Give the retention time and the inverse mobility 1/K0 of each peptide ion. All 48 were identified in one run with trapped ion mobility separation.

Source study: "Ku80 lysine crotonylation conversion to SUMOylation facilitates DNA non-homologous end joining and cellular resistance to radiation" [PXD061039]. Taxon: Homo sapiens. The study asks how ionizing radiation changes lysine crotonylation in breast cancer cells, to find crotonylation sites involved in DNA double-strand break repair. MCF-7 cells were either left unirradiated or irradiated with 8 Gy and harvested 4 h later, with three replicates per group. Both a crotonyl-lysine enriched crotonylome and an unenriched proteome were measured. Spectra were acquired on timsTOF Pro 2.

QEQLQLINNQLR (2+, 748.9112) RT 35.8 min; 1/K0 = 1.014
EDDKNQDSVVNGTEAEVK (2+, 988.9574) RT 12.3 min; 1/K0 = 1.149
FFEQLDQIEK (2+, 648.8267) RT 45.3 min; 1/K0 = 0.973
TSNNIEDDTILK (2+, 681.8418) RT 25.8 min; 1/K0 = 0.966
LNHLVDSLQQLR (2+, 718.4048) RT 34.7 min; 1/K0 = 1.044
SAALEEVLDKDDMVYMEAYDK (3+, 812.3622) RT 63.6 min; 1/K0 = 0.939
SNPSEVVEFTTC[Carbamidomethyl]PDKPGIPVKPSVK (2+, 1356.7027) RT 39.5 min; 1/K0 = 1.337
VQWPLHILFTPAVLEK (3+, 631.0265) RT 78.8 min; 1/K0 = 0.881
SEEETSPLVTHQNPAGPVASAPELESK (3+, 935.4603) RT 35.1 min; 1/K0 = 1.016
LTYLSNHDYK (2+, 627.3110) RT 10.6 min; 1/K0 = 0.970
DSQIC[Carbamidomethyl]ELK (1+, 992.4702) RT 11.6 min; 1/K0 = 1.210
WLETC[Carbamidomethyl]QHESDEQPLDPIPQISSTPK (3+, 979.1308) RT 51.7 min; 1/K0 = 1.007
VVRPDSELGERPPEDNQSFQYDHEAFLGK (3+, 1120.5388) RT 37.0 min; 1/K0 = 1.066
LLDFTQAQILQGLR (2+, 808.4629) RT 73.0 min; 1/K0 = 1.072
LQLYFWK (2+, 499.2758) RT 58.0 min; 1/K0 = 0.842
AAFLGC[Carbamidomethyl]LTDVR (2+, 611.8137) RT 46.8 min; 1/K0 = 0.964
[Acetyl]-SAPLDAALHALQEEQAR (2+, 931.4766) RT 75.3 min; 1/K0 = 1.180
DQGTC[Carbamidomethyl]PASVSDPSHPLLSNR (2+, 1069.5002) RT 23.9 min; 1/K0 = 1.191
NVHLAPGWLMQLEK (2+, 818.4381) RT 56.1 min; 1/K0 = 1.087
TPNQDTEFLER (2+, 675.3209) RT 20.8 min; 1/K0 = 0.982
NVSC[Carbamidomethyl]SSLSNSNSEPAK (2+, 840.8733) RT 7.3 min; 1/K0 = 1.051
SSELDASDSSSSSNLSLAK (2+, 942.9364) RT 23.7 min; 1/K0 = 1.154
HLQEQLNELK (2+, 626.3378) RT 13.2 min; 1/K0 = 0.965
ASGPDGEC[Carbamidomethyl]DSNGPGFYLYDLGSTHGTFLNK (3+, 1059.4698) RT 64.9 min; 1/K0 = 1.056
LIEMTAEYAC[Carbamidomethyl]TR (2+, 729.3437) RT 30.8 min; 1/K0 = 1.016
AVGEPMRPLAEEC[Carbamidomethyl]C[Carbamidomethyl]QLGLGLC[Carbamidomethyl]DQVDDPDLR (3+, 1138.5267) RT 61.8 min; 1/K0 = 1.100
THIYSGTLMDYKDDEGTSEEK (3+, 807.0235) RT 22.8 min; 1/K0 = 0.948
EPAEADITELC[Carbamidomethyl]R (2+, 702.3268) RT 28.9 min; 1/K0 = 0.975
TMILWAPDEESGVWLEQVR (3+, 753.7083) RT 79.4 min; 1/K0 = 1.024
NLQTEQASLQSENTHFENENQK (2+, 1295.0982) RT 20.3 min; 1/K0 = 1.301
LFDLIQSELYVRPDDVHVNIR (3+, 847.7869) RT 70.2 min; 1/K0 = 1.011
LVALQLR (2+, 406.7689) RT 29.0 min; 1/K0 = 0.792
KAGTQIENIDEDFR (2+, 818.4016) RT 25.4 min; 1/K0 = 1.050
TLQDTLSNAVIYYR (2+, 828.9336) RT 56.3 min; 1/K0 = 1.096
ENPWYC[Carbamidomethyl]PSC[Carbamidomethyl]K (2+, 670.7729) RT 21.1 min; 1/K0 = 0.944
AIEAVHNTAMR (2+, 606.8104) RT 6.7 min; 1/K0 = 0.950
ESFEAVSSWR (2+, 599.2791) RT 32.3 min; 1/K0 = 0.894
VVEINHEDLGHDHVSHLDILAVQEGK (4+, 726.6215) RT 36.5 min; 1/K0 = 0.991
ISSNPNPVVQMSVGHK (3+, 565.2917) RT 21.3 min; 1/K0 = 0.852
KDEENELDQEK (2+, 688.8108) RT 4.0 min; 1/K0 = 0.966
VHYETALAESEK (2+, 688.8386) RT 9.8 min; 1/K0 = 0.975
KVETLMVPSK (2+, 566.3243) RT 12.5 min; 1/K0 = 0.887
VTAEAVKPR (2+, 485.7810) RT 1.2 min; 1/K0 = 0.881
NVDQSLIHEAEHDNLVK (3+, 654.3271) RT 31.2 min; 1/K0 = 0.912
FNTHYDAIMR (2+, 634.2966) RT 20.7 min; 1/K0 = 0.956
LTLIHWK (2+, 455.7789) RT 28.7 min; 1/K0 = 0.832
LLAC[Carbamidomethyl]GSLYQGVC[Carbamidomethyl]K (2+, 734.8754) RT 32.1 min; 1/K0 = 1.021
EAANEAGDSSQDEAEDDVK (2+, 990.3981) RT 7.6 min; 1/K0 = 1.113